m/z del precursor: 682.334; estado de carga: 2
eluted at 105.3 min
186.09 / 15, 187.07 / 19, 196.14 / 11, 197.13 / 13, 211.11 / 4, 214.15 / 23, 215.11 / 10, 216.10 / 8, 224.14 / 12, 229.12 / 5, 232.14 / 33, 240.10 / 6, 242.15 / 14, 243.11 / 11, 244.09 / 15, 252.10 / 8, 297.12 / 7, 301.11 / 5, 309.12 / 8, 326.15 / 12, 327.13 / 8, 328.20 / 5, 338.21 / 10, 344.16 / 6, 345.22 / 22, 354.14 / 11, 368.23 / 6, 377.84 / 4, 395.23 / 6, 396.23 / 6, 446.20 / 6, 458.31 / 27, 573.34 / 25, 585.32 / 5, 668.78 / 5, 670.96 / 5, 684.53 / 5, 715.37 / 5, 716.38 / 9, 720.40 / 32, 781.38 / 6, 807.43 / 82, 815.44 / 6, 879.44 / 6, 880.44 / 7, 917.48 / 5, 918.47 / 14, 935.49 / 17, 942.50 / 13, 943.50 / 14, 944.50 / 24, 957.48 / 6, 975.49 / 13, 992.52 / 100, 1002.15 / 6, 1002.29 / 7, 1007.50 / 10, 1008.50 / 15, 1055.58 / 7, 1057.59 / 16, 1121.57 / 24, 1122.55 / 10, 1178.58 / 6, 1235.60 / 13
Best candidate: GAGGEGQSFDILGR
Probability: 99%
Other candidates: none in contention
PTMs: none; Monoisotopic mass: 1362.6528 Da; Intensity explained: 57%; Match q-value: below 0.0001; Source protein: site-specific DNA-methyltransferase (adenine-specific) (hsdM-1, Q8KEL3); Protein positions: 158-171; Protein's organism: Chlorobaculum tepidum; Measured neutral mass: 1362.653 Da; Order taken from the database: G1-A2, G13-R14
Peak labels:
186.09  b3
187.07  int(GE)
215.11  y2-NH3
216.10  int(QS)
229.12  int(DI)
232.14  y2
243.11  b4
244.09  int(GGE)
301.11  int(GGEG)
328.20  y3-NH3
345.22  y3
354.14  b5-H2O
458.31  y4
573.34  y5
720.40  y6
807.43  y7
917.48  y8-H2O
918.47  y8-NH3
935.49  y8
975.49  y9-NH3
992.52  y9
1178.58  y11
1235.60  y12

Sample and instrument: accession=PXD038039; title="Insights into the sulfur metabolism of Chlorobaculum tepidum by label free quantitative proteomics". The sample analysed here came from Chlorobaculum tepidum TLS. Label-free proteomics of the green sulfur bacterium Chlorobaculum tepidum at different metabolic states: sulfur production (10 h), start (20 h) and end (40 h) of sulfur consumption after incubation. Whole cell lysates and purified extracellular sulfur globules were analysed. Experimental condition: material: whole cell lysate; time: 40 hours post incubation. The enzyme used for digestion was trypsin. Peptides were fragmented with HCD.